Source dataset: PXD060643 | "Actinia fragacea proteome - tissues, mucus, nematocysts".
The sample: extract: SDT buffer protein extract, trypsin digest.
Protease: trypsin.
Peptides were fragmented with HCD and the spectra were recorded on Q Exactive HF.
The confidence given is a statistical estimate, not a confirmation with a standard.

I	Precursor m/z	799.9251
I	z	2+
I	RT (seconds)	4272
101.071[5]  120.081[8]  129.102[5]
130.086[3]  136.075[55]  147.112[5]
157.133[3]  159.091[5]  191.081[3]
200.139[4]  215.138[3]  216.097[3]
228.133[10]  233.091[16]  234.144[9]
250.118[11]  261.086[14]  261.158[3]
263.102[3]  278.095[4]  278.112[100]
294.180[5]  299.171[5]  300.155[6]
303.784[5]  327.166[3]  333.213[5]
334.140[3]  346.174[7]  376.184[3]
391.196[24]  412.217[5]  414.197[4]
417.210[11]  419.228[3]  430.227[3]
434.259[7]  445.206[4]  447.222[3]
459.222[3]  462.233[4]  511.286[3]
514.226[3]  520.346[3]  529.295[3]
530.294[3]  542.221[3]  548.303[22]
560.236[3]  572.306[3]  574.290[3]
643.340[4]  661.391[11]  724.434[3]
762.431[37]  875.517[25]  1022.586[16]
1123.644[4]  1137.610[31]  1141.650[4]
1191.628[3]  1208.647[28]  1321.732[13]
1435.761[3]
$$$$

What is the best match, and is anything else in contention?
YNLADFITINTVSK
Probability: 99%
Runners-up: nothing close

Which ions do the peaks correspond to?
278.11: b2+ | 136.08: immonium Y | 762.43: y7+ | 1137.61: y10+ | 1208.65: y11+ | 875.52: y8+ | 391.20: b3+ | 548.30: y5+ | 1022.59: y9+ | 261.09: b2-NH3+ | 1321.73: y12+ | 250.12: a2+ | 661.39: y6+ | 228.13: internal NL | 234.14: y2+ | 120.08: immonium F | 434.26: y4+ | 300.16: internal LAD | 147.11: y1+ | 129.10: y1-H2O+ | 333.21: y3+ | 299.17: internal NLA | 200.14: internal NL-CO | 445.21: b4-NH3+ | 414.20: internal NLAD | 462.23: b4+ | 1191.63: y11-NH3+ | 430.23: internal TINT | 560.24: b5-NH3+ | 334.14: internal ADF | 376.18: internal DFI | 216.10: internal NT | 263.10: internal DF | 261.16: internal FI | 130.09: y1-NH3+ | 215.14: internal IT | 447.22: internal LADF | 530.29: y5-H2O+

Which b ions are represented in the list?
b2, b3 and b4.

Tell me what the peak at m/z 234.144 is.
m/z 234.144 represents y2+, namely the last 2 residues (SK), charge 1+.

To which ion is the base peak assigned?
m/z 278.112 is due to b2+, that is, the first 2 residues (YN), charge 1+.